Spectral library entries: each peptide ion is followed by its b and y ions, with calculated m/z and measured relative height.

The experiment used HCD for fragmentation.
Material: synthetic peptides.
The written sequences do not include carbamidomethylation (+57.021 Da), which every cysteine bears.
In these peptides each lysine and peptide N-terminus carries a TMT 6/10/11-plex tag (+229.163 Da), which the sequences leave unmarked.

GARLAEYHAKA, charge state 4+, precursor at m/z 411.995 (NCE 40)
257.6686	11	b3^2
287.1917	3	b1
314.2106	2	b4^2
328.2081	6	y4^2
349.7292	10	b5^2
358.2288	5	b2
414.2505	100	b6^2
447.3128	39	y2
495.7821	32	b7^2
518.3500	38	y3
564.3116	5	b8^2
599.8301	1	b9^2
644.3722	1	y9^2
655.4089	3	y4
698.4510	1	b5
827.4937	8	b6
990.5570	3	b7

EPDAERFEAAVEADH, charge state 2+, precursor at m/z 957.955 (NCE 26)
156.0768	11	y1
271.1037	5	y2
342.1408	4	y3
359.2128	17	b1
471.1834	4	y4
570.2518	2	y5
571.2925	13	b3
712.3260	3	y7
722.8671	3	b11^2
771.3722	3	b5
778.8524	5	y14^2
787.3884	10	b12^2
822.9070	5	b13^2
880.4205	100	b14^2
927.4733	2	b6
1144.5382	2	y10
1203.5844	2	b8
1344.6179	5	y12
1444.7269	2	b11
1556.6976	4	y14
1573.7695	2	b12
1759.8336	2	b14

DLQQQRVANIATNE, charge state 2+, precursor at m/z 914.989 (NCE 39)
148.0604	8	y1
262.1034	6	y2
345.1971	100	b1
458.2812	22	b2
549.3169	5	b7^2
584.8354	8	b8^2
586.3398	26	b3
641.8569	55	b9^2
698.3989	15	b10^2
714.3984	17	b4
733.9175	15	b11^2
784.4413	7	b12^2
841.4628	5	b13^2
842.4570	19	b5
987.5218	4	y9
1282.7065	6	b9
1395.7905	3	b10
1484.7816	8	y13